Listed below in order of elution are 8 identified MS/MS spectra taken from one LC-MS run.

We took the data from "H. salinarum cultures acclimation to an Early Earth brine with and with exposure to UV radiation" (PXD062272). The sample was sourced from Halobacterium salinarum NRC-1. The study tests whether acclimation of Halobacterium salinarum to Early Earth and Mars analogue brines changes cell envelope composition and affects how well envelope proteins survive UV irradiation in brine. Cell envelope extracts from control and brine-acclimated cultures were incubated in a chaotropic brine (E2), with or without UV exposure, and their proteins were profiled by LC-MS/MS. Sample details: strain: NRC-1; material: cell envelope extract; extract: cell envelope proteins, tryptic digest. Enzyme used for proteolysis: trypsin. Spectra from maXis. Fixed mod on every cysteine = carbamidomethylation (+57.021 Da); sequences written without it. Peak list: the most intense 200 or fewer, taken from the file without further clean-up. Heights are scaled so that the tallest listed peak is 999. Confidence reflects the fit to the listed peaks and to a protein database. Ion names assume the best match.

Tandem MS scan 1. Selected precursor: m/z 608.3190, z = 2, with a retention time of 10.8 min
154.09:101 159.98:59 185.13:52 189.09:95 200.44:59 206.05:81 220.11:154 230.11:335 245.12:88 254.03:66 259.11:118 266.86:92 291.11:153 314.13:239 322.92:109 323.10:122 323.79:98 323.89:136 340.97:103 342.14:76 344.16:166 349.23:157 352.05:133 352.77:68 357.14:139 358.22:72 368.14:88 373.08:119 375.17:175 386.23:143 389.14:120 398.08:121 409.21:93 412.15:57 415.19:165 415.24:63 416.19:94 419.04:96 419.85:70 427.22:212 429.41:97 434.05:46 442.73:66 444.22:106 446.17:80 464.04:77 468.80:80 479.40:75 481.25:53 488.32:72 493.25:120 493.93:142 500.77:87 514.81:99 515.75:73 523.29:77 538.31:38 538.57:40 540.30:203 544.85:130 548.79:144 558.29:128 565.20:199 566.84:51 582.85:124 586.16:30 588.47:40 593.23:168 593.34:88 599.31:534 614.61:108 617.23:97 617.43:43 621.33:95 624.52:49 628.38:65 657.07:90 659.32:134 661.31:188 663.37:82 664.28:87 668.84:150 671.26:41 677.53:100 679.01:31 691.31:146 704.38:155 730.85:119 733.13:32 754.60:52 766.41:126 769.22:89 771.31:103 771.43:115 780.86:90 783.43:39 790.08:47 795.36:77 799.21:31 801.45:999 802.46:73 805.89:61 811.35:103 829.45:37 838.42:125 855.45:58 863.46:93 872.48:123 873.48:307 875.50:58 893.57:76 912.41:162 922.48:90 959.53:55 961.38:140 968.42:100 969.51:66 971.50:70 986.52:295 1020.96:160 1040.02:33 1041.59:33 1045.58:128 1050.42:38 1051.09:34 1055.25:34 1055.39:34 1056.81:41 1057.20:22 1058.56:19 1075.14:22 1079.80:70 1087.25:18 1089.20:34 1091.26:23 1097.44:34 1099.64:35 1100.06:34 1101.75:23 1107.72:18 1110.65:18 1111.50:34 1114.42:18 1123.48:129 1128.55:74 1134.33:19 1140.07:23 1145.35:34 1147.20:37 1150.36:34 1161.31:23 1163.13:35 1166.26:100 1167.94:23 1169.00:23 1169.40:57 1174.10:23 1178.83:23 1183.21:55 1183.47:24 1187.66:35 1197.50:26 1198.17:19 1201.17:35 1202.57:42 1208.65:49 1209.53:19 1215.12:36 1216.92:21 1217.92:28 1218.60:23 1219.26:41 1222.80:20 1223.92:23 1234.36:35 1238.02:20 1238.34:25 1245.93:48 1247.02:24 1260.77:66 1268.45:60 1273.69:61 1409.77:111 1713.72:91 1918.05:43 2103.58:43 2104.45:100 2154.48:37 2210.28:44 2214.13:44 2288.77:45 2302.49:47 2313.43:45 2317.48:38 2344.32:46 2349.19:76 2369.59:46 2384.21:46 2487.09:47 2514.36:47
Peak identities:
| m/z | ion |
|---|---|
| 801.45 | y(7) |
| 599.31 | precursor-H2O 2+ |
| 230.11 | b(2) |
| 986.52 | y(9) |
| 314.13 | internal PSE |
| 427.22 | internal PSEL |
| 540.30 | internal PSELL |
| 344.16 | b(3) |
| 415.19 | b(4) |
| 704.38 | y(6) |
| 548.79 | y(10)-H2O 2+ |
| 872.48 | y(8) |
| 416.19 | b(4) M+1 |
| 245.12 | y(2)-NH3 |
| 802.46 | y(7) M+1 |
| 488.32 | y(4) |
| 969.51 | y(9)-NH3 |
| 855.45 | y(8)-NH3 |
| 783.43 | y(7)-H2O |
Peptide: TQNAPSELLSR
Probability correct: 0.99
Modifications: none
Chemical formula: C50H86N16O19
Explained intensity: 24%
Bonds covered: 5 of 10
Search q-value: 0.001
Taxon: Halobacterium salinarum

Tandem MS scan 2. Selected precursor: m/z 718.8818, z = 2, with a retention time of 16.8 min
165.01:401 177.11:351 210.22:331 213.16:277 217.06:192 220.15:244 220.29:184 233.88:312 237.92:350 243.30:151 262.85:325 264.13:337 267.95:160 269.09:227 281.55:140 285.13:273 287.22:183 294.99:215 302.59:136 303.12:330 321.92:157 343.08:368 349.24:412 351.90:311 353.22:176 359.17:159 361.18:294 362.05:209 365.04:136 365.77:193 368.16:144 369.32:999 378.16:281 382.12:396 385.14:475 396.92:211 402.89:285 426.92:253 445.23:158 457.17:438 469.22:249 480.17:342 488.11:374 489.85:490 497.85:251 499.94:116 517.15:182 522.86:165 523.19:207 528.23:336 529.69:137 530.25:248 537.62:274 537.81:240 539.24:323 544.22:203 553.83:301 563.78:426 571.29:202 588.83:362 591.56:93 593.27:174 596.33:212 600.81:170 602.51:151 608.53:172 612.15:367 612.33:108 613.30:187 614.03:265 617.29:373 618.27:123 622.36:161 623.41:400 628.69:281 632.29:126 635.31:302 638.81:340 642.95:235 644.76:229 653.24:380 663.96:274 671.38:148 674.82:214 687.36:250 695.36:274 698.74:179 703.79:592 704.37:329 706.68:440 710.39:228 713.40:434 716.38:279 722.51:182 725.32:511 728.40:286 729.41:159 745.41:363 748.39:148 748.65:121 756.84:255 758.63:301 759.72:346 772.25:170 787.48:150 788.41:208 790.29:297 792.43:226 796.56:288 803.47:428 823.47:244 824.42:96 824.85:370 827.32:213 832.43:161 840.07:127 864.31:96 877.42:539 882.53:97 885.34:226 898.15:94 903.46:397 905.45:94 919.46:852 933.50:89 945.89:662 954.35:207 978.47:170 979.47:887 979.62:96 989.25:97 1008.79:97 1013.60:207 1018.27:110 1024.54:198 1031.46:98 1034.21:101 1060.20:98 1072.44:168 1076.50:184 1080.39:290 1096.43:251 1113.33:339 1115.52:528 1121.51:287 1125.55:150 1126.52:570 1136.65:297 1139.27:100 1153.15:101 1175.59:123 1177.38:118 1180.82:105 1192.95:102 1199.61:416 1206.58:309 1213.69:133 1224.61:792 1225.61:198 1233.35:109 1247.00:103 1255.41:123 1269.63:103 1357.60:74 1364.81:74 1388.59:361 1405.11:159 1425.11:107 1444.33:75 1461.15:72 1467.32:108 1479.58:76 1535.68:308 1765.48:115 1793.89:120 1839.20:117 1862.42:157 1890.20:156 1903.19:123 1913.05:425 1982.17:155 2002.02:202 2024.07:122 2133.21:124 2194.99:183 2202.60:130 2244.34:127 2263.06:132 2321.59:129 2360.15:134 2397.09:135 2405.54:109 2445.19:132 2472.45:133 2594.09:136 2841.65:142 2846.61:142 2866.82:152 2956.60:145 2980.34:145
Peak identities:
| m/z | ion |
|---|---|
| 1224.61 | y(10) |
| 877.42 | y(7) |
| 617.29 | y(5)-H2O |
| 1206.58 | y(10)-H2O |
| 635.31 | y(5) |
| 213.16 | b(2) |
| 710.39 | precursor-NH3 2+ |
| 1225.61 | y(10) M+1 |
| 978.47 | y(8) |
| 1125.55 | y(9) |
| 671.38 | b(6)-H2O |
| 748.39 | y(6) |
| 618.27 | y(5)-NH3 |
Peptide: VIVFTEITETER
Probability correct: 0.90
Modifications: none
Chemical formula: C64H105N15O22
Explained intensity: 8%
Bonds covered: 6 of 11
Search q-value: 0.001
Taxon: Halobacterium salinarum

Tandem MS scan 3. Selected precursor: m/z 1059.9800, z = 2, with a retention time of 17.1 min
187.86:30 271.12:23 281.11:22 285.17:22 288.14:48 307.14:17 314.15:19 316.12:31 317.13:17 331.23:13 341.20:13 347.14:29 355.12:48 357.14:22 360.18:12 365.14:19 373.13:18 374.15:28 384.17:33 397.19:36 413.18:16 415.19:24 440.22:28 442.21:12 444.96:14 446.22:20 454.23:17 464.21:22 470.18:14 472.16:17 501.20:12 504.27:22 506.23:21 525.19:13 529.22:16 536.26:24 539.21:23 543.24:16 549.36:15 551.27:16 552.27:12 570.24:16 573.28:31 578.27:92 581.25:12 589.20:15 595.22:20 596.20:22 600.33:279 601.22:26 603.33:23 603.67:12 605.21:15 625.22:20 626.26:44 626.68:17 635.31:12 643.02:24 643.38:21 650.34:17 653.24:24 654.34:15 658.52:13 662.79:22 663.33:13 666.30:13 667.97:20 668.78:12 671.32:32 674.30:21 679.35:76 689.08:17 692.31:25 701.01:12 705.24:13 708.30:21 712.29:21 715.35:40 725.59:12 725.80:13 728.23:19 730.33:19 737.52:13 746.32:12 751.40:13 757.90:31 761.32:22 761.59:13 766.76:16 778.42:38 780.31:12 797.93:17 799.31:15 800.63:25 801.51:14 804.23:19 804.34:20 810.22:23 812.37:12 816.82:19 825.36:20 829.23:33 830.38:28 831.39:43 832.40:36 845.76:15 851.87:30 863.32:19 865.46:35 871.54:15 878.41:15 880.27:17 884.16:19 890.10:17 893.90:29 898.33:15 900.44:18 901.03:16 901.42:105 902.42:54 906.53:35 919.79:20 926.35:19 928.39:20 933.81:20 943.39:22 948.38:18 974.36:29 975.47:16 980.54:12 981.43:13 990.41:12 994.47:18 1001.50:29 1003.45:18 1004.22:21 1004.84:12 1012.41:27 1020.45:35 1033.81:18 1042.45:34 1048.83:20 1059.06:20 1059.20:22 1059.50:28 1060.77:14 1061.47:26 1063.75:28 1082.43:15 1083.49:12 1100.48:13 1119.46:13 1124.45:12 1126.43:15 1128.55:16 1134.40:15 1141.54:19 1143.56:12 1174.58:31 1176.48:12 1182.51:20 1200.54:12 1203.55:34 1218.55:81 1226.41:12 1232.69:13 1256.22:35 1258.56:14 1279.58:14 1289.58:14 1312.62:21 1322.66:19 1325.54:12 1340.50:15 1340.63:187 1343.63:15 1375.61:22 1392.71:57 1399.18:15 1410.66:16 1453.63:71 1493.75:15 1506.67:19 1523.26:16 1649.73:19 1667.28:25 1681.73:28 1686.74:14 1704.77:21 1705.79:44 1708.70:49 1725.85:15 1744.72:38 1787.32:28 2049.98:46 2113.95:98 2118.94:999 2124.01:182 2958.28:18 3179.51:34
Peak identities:
| m/z | ion |
|---|---|
| 2118.94 | precursor |
| 600.33 | y(6) |
| 1340.63 | y(13) |
| 901.42 | y(9) |
| 578.27 | b(4) |
| 1218.55 | b(10) |
| 902.42 | y(9) M+1 |
| 288.14 | a(2) |
| 715.35 | y(7) |
| 397.19 | b(3)-H2O |
| 316.12 | b(2) |
| 893.90 | y(17)-NH3 2+ |
| 830.38 | y(8) |
| 415.19 | b(3) |
| 761.32 | b(6)-H2O |
| 464.21 | internal VYSN |
| 1704.77 | y(16) |
| 365.14 | internal YSN |
| 454.23 | internal PGDAI |
| 1128.55 | y(11) |
| 1289.58 | b(11) |
| 1686.74 | y(16)-H2O |
| 1119.46 | b(9) |
| 331.23 | y(3) |
| 442.21 | y(9)-H2O 2+ |
| 1200.54 | b(10)-H2O |
| 812.37 | y(8)-H2O |
Peptide: EWVYSNPDQVADDPGDAIK
Probability correct: 0.90
Modifications: none
Chemical formula: C93H135N23O34
Explained intensity: 36%
Bonds covered: 11 of 18
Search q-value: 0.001
Taxon: Halobacterium salinarum

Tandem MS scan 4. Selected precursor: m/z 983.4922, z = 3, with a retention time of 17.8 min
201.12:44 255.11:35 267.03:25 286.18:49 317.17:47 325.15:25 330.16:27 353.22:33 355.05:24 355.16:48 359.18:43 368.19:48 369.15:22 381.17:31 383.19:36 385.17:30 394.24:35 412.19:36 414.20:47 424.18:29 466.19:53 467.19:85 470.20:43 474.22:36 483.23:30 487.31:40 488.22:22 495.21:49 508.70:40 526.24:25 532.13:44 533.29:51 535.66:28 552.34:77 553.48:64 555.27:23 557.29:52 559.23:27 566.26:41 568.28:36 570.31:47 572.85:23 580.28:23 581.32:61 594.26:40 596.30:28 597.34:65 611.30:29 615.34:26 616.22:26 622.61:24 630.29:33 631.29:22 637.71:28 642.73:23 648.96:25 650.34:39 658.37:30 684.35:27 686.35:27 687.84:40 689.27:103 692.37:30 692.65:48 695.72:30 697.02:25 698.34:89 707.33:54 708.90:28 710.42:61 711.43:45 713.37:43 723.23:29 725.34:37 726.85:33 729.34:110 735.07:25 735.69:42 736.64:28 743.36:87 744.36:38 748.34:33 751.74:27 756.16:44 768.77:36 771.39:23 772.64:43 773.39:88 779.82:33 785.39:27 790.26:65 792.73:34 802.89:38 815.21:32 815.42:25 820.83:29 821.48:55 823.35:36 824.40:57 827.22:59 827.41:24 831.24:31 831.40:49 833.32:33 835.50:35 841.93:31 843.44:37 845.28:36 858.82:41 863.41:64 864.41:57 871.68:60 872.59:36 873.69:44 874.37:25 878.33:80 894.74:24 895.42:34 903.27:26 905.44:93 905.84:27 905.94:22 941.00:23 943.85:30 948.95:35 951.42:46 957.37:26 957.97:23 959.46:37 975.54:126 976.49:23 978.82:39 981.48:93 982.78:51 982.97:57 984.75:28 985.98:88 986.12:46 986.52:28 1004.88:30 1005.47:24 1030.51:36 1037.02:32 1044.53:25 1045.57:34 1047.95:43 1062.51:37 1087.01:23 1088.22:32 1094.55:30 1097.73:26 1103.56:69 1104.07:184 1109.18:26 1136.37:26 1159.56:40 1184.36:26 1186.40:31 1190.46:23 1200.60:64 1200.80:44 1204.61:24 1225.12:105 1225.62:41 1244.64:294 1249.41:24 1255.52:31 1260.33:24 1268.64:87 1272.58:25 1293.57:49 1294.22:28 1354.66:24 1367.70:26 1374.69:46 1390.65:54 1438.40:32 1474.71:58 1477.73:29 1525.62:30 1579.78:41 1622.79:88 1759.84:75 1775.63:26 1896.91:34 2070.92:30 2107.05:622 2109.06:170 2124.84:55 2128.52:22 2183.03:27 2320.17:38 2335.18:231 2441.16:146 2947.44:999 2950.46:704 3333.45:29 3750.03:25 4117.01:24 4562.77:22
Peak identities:
| m/z | ion |
|---|---|
| 2107.05 | y(19) |
| 1244.64 | y(11) |
| 2335.18 | y(21) |
| 975.54 | y(8) |
| 905.44 | y(16) 2+ |
| 743.36 | b(8) |
| 1103.56 | y(20) 2+ |
| 597.34 | y(5) |
| 710.42 | y(6) |
| 1474.71 | y(13) |
| 824.40 | b(9)-H2O |
| 821.48 | y(7)-NH3 |
| 414.20 | b(5) |
| 711.43 | y(6) M+1 |
| 1159.56 | y(21)-NH3 2+ |
| 744.36 | b(8) M+1 |
| 802.89 | y(14)-NH3 2+ |
| 725.34 | b(8)-H2O |
| 948.95 | y(17) 2+ |
| 1896.91 | y(17) |
| 1094.55 | y(20)-H2O 2+ |
| 596.30 | b(7)-H2O |
| 905.94 | y(16) 2+ M+1 |
Peptide: LGAGDSIEVPLSSTFTEPGDHQLSVHVR
Probability correct: 0.90
Modifications: none
Chemical formula: C128H202N36O44
Explained intensity: 20%
Bonds covered: 11 of 27
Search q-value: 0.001
Taxon: Halobacterium salinarum

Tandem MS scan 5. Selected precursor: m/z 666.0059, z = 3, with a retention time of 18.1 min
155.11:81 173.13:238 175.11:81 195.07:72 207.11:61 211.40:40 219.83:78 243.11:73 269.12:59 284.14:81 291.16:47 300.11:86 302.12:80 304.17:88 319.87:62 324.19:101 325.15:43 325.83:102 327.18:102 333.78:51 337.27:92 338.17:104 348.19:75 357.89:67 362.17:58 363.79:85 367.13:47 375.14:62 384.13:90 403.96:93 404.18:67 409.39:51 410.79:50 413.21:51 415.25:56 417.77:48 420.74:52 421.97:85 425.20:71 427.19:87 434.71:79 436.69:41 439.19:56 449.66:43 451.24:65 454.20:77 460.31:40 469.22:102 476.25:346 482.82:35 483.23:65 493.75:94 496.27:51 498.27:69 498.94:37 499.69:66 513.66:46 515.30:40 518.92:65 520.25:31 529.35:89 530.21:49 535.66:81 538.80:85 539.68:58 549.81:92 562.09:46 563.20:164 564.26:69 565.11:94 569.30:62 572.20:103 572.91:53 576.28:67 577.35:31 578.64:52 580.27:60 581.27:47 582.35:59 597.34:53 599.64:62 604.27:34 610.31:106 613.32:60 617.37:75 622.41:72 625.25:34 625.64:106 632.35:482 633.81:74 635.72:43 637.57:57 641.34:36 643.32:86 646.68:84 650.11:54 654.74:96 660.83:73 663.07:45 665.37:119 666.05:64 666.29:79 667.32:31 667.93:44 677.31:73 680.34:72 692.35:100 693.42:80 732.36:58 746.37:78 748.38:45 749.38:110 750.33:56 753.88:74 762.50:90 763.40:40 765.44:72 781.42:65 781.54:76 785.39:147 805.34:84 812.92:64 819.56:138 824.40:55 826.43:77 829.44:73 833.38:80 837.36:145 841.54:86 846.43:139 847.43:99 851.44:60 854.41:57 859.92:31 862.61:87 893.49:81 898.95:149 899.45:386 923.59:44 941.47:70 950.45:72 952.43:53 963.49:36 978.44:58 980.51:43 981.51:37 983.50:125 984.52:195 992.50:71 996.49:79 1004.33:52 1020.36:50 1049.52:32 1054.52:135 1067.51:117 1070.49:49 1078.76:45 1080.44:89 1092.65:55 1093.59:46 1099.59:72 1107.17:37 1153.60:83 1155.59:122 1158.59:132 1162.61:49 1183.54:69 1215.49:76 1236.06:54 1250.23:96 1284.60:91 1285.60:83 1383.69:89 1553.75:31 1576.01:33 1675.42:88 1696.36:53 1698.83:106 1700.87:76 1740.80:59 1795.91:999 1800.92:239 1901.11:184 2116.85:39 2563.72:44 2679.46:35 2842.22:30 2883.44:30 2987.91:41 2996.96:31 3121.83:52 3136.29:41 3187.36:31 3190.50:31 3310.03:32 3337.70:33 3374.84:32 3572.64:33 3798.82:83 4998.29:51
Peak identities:
| m/z | ion |
|---|---|
| 1795.91 | y(17) |
| 632.35 | y(6) |
| 476.25 | y(4) |
| 173.13 | a(2) |
| 846.43 | y(8) |
| 1054.52 | y(10) |
| 983.50 | y(9) |
| 1155.59 | y(11) |
| 1698.83 | y(16) |
| 692.35 | y(13) 2+ |
| 847.43 | y(8) M+1 |
| 1284.60 | y(12) |
| 1383.69 | y(13) |
| 304.17 | y(2)-H2O |
| 300.11 | internal PDS |
| 1285.60 | y(12) M+1 |
| 633.81 | y(12)-H2O 2+ |
| 569.30 | y(11)-H2O 2+ |
| 613.32 | b(6) |
| 439.19 | internal ETAH |
Peptide: SIPDSLVETAHVDGVGPFR
Probability correct: 0.90
Modifications: none
Chemical formula: C88H138N24O29
Explained intensity: 22%
Bonds covered: 10 of 18
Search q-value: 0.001
Taxon: Halobacterium salinarum

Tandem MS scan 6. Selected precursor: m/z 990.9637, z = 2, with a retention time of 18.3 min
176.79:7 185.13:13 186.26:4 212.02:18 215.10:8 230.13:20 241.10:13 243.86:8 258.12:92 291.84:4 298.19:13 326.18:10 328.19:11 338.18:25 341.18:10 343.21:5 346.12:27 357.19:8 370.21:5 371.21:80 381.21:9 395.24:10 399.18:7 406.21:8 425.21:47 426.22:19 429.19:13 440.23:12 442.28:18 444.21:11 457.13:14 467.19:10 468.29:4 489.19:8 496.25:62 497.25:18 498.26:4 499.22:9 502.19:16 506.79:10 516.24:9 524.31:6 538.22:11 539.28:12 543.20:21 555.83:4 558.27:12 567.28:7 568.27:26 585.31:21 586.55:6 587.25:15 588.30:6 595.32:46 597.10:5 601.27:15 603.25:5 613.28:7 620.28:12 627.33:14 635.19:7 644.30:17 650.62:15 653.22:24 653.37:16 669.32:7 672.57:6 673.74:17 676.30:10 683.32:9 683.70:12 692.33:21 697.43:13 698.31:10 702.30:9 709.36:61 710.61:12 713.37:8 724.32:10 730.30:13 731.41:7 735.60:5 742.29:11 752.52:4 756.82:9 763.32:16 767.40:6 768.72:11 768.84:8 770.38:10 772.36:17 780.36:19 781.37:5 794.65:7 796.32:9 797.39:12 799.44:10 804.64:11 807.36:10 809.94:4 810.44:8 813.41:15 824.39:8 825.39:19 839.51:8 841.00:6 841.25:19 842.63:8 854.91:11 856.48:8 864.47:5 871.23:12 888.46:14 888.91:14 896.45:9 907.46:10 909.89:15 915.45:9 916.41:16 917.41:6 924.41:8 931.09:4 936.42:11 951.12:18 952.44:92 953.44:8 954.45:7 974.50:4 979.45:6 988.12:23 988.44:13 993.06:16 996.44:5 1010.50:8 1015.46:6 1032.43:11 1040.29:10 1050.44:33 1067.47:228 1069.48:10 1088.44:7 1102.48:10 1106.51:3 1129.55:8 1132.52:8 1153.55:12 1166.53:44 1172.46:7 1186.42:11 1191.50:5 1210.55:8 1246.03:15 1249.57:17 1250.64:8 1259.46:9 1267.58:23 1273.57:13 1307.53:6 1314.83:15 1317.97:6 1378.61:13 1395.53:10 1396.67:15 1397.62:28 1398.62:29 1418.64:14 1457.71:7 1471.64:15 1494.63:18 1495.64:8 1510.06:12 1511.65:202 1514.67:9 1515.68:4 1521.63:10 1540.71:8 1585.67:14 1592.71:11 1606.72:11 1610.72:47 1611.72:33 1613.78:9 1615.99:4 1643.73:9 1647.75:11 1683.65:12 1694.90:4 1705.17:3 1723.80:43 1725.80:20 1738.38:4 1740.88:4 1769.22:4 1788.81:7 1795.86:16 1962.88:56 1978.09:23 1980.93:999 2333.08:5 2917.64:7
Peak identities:
| m/z | ion |
|---|---|
| 1980.93 | precursor |
| 1067.47 | y(9) |
| 1511.65 | y(13) |
| 952.44 | y(8) |
| 258.12 | b(2) |
| 371.21 | b(3) |
| 496.25 | y(4) |
| 709.36 | y(6) |
| 425.21 | y(3) |
| 1610.72 | y(14) |
| 595.32 | y(5) |
| 1166.53 | y(10) |
| 1723.80 | y(15) |
| 1050.44 | y(9)-NH3 |
| 1611.72 | y(14) M+1 |
| 346.12 | internal DET |
| 338.18 | y(2) |
| 1267.58 | y(11) |
| 585.31 | b(5) |
| 692.33 | y(6)-NH3 |
| 230.13 | a(2) |
| 426.22 | y(3) M+1 |
| 1494.63 | y(13)-NH3 |
| 497.25 | y(4) M+1 |
| 1249.57 | y(11)-H2O |
| 888.91 | y(16)-H2O 2+ |
| 1378.61 | y(12)-H2O |
| 797.39 | b(7)-H2O |
| 1592.71 | y(14)-H2O |
| 328.19 | internal LVD |
| 807.36 | y(7)-NH3 |
| 896.45 | b(8)-H2O |
| 1643.73 | b(15) |
| 824.39 | y(7) |
| 1495.64 | y(13)-NH3 M+1 |
| 953.44 | y(8) M+1 |
| 954.45 | y(8) M+2 |
| 1788.81 | b(16)-H2O |
| 343.21 | a(3) |
| 498.26 | y(4) M+2 |
Peptide: WALVDETVDQDNVASYR
Probability correct: 0.99
Modifications: none
Chemical formula: C86H129N23O31
Explained intensity: 59%
Bonds covered: 14 of 16
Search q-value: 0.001
Taxon: Halobacterium salinarum

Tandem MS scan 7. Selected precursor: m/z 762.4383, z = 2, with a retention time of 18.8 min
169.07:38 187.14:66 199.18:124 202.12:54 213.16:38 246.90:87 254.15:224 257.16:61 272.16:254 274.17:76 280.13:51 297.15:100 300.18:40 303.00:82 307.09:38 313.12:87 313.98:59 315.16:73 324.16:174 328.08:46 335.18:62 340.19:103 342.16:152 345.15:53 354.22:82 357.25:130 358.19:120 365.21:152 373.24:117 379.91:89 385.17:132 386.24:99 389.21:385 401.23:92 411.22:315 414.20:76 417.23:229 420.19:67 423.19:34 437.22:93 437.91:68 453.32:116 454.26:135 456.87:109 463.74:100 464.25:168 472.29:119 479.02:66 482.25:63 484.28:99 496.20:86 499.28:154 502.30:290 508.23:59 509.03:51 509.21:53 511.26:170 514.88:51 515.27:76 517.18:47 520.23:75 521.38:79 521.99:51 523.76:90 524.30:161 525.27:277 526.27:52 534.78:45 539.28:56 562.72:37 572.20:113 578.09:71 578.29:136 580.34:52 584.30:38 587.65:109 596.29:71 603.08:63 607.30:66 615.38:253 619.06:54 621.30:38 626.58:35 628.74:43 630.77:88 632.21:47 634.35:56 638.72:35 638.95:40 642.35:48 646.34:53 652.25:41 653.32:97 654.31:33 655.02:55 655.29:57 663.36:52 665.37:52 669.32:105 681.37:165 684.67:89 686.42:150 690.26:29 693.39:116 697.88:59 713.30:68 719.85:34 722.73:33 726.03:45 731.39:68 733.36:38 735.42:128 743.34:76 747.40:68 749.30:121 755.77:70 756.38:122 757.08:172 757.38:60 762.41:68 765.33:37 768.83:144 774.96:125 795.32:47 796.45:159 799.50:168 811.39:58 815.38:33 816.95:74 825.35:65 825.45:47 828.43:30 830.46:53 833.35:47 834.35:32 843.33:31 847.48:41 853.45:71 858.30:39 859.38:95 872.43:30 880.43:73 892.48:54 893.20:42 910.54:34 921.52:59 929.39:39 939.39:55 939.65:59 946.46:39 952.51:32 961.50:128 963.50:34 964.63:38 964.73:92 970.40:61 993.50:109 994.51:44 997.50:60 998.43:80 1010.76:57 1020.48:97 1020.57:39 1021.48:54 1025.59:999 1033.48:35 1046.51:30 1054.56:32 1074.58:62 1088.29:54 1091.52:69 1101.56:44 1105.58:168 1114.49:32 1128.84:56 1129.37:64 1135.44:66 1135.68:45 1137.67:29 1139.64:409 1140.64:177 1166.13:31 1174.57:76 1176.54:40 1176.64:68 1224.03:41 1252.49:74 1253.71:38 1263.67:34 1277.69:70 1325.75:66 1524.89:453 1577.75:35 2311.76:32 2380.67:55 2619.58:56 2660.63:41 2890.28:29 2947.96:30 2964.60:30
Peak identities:
| m/z | ion |
|---|---|
| 1025.59 | y(10) |
| 1139.64 | y(11) |
| 389.21 | y(4) |
| 411.22 | internal PELA |
| 502.30 | y(5) |
| 272.16 | b(3) |
| 615.38 | y(6) |
| 254.15 | b(3)-H2O |
| 1140.64 | y(11) M+1 |
| 799.50 | y(8) |
| 524.30 | internal PELAI |
| 499.28 | b(5) |
| 686.42 | y(7) |
| 340.19 | internal PEL |
| 315.16 | y(3)-NH3 |
| 482.25 | b(5)-NH3 |
| 257.16 | y(2)-H2O |
| 892.48 | b(9)-NH3 |
| 1135.68 | b(11) |
| 910.54 | y(9)-H2O |
Peptide: LSALNPELAILGGQK
Probability correct: 0.99
Modifications: none
Chemical formula: C68H118N18O21
Explained intensity: 25%
Bonds covered: 8 of 14
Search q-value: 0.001
Taxon: Halobacterium salinarum

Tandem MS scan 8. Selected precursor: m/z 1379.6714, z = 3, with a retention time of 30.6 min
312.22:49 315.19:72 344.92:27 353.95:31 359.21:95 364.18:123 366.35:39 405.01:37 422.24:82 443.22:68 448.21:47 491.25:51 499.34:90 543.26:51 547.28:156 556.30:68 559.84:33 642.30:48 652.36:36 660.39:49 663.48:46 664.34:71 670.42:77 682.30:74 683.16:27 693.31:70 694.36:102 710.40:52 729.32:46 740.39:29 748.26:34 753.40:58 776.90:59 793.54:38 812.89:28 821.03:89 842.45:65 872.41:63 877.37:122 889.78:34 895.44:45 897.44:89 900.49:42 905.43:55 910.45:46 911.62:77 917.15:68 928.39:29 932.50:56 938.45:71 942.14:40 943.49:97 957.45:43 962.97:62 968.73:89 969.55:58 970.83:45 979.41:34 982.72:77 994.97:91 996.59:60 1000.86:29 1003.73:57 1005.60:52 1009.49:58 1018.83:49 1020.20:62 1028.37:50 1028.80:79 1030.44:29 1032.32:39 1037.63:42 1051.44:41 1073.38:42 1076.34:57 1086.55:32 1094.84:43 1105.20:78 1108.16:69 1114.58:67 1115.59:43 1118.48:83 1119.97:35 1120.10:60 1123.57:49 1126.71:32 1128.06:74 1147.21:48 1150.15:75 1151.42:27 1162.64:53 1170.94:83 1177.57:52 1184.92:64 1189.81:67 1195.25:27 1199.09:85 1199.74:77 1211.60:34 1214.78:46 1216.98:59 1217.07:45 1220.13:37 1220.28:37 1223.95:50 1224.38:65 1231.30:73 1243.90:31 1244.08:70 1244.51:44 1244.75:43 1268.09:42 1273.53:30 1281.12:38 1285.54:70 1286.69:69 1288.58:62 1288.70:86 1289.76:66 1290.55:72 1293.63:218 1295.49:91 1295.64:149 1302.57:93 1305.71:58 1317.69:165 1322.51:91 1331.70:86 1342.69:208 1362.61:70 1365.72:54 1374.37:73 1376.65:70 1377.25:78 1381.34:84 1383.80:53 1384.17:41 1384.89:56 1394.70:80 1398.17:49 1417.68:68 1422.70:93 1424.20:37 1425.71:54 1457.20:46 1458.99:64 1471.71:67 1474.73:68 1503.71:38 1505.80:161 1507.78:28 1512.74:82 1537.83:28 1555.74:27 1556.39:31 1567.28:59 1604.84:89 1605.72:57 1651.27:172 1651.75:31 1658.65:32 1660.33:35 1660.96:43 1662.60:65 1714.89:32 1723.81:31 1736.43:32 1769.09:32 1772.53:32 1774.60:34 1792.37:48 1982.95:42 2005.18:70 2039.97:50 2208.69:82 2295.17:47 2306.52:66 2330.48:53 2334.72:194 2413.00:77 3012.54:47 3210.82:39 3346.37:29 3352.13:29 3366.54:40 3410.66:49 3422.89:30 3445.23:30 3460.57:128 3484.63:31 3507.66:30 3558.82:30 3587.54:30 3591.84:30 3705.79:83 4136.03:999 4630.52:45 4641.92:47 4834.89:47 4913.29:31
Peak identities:
| m/z | ion |
|---|---|
| 1293.63 | y(12) |
| 1342.69 | b(14) |
| 1505.80 | y(14) |
| 547.28 | y(5) |
| 3460.57 | b(33)-NH3 |
| 1422.70 | b(15)-NH3 |
| 1604.84 | y(15) |
| 1199.09 | y(22) 2+ |
| 938.45 | y(8) |
| 556.30 | b(6) |
| 1114.58 | b(12) |
| 1009.49 | y(9) |
| 753.40 | y(14) 2+ |
| 1398.17 | y(25) 2+ |
| 448.21 | y(4) |
| 910.45 | b(10)-H2O |
| 1115.59 | b(12) M+1 |
| 1503.71 | y(27)-NH3 2+ |
| 652.36 | b(7)-NH3 |
| 1723.81 | b(17)-NH3 |
Peptide: TGNIVALGDSSVLDPDWTYVADNEVLVGNLADYLVTGDR
Probability correct: 0.90
Modifications: none
Chemical formula: C182H282N46O64
Explained intensity: 13%
Bonds covered: 11 of 38
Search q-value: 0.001
Taxon: Halobacterium salinarum